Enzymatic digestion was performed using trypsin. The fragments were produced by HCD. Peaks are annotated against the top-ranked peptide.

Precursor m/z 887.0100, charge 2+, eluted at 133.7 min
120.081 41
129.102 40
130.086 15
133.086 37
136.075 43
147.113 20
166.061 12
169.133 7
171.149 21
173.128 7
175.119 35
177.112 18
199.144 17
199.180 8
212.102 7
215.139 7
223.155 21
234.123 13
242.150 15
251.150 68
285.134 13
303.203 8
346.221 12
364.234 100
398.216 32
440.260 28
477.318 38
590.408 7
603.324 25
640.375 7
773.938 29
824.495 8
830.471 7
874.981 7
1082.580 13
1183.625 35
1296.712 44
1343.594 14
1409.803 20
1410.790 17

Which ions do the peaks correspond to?
147.113 is y(1), 303.203 is y(3), 440.260 is y(4), 640.375 is y(6), 824.495 is y(8), 1082.580 is y(10), 1183.625 is y(11), 1296.712 is y(12), 1409.803 is y(13), 773.938 is y(14)^2, 830.471 is y(15)^2, 364.234 is b(3), 477.318 is b(4), 590.408 is b(5), 129.102 is y(1)-18, 130.086 is y(1)-17, 346.221 is b(3)-18, 199.180 is a(2), 215.139 is int(LT), 223.155 is int(LH-28), 251.150 is int(LH)

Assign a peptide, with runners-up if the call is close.
ILHLLTQ[+0.9840]EALSIHGVK (very strong)